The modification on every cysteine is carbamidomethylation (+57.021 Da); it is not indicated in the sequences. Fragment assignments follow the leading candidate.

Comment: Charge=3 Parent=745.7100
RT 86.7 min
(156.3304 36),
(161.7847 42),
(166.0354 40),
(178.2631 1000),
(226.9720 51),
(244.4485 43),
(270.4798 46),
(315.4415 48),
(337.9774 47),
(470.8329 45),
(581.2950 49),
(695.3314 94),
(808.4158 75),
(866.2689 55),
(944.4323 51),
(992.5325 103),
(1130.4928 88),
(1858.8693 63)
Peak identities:
| m/z | ion |
|---|---|
| 581.2950 | y5 |
| 695.3314 | y6 |
| 808.4158 | y7 |
| 992.5325 | y9 |
| 1130.4928 | b11 |
Best hit: EAGIEPGPDTYLALLNAYAEK (confidence 90%)
Mods: none | Error: -1.1 ppm | Intensity explained: 21% | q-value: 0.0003 | Order not shown by the fragments: E1-Y11, A13-L14, A17-K21

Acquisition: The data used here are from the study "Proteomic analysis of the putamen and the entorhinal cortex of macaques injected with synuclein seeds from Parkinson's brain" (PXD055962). Sample details: organism: Papio (baboon). Protein cleavage by trypsin. The fragmentation method was HCD, and the measurements were made on Orbitrap Fusion Lumos.